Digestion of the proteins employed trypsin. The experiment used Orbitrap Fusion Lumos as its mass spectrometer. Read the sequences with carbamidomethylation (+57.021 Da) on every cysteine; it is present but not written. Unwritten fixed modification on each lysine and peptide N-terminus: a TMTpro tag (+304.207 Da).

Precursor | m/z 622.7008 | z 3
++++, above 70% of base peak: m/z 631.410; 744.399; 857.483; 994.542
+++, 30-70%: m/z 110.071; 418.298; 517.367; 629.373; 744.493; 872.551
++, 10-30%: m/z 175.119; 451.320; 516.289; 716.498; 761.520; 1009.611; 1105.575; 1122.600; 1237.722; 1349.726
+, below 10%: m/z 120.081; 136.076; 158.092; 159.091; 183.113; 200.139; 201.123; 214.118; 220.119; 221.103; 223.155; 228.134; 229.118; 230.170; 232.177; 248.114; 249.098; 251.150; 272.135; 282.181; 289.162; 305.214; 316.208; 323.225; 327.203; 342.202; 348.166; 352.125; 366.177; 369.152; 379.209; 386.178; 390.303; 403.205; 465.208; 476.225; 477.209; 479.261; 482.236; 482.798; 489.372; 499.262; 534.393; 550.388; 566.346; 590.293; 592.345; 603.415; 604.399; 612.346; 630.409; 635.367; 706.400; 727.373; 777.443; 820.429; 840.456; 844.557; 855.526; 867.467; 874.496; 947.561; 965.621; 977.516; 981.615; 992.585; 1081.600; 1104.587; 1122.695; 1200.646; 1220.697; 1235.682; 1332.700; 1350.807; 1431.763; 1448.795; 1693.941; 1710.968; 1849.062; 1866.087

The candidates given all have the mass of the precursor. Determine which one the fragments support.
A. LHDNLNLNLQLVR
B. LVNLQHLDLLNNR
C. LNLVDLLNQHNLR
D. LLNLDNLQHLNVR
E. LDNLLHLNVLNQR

B, sequence LVNLQHLDLLNNR.

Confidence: 0.99
Labelled peaks: 175.119: y1 | 289.162: y2 | 403.205: y3 | 516.289: y4 | 629.373: y5 | 744.399: y6 | 857.483: y7 | 994.542: y8 | 1122.600: y9 | 1235.682: y10 | 1349.726: y11 | 1448.795: y12 | 418.298: b1 | 517.367: b2 | 631.410: b3 | 744.493: b4 | 872.551: b5 | 1009.611: b6 | 1122.695: b7 | 1237.722: b8 | 1350.807: b9 | 158.092: y1-NH3 | 272.135: y2-NH3 | 386.178: y3-NH3 | 499.262: y4-NH3 | 612.346: y5-NH3 | 727.373: y6-NH3 | 840.456: y7-NH3 | 977.516: y8-NH3 | 1104.587: y9-H2O | 1105.575: y9-NH3 | 1332.700: y11-NH3 | 1431.763: y12-NH3 | 855.526: b5-NH3 | 992.585: b6-NH3 | 1220.697: b8-NH3 | 390.303: a1 | 489.372: a2 | 603.415: a3 | 716.498: a4 | 844.557: a5 | 981.615: a6 | 1866.087: precursor | 200.139: internal NL-CO | 201.123: internal LD-CO | 214.118: internal VN | 223.155: internal HL-CO | 228.134: internal NL | 229.118: internal LD | 251.150: internal HL | 327.203: internal VNL | 342.202: internal LDL | 366.177: internal HLD | 379.209: internal LQH | 479.261: internal HLDL | 110.071: immonium H | 305.214: tag ion